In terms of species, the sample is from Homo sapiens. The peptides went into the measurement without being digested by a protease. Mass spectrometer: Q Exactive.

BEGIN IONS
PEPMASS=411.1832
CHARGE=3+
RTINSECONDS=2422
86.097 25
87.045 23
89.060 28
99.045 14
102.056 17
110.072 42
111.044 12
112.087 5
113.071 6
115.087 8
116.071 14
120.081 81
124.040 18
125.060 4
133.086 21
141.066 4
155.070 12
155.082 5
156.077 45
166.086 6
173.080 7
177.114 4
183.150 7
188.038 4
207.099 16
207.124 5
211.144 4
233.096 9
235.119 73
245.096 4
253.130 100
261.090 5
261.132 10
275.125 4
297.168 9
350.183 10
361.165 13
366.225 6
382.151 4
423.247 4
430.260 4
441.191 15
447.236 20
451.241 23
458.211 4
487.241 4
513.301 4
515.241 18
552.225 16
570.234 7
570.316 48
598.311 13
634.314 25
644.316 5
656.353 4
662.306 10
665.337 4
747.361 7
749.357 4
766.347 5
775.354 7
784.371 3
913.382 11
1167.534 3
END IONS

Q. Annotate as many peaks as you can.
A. 156.077 [y1 +H]; 253.130 [y2 +P]; 441.191 [y4 +GM]; 570.234 [y5 +E]; 361.165 [b3 +GM(+15.99)R]; 515.241 [b5 +PG]; 662.306 [b6 +F]; 235.119 [y2-H2O]; 552.225 [y5-H2O]; 141.066 [b2-CH4SO]; 297.168 [b3-CH4SO]; 451.241 [b5-CH4SO]; 598.311 [b6-CH4SO]; 784.371 [b8-CH4SO]; 487.241 [a5]; 634.314 [a6]; 102.056 [immonium E]; 110.072 [immonium H]; 112.087 [immonium R-NH3]; 120.081 [immonium F]

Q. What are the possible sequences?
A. GM(+15.99)RPGFEGMPH, probability 0.99

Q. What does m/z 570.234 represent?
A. The peak at m/z 570.234 comes from y5, that is, the last 5 residues (EGMPH), charge 1+.

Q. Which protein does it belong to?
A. Ameloblastin (AMBN, Q9NP70), residues 284 to 294.

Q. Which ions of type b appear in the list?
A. b3, b5 and b6.

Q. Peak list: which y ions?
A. y1, y2, y4 and y5.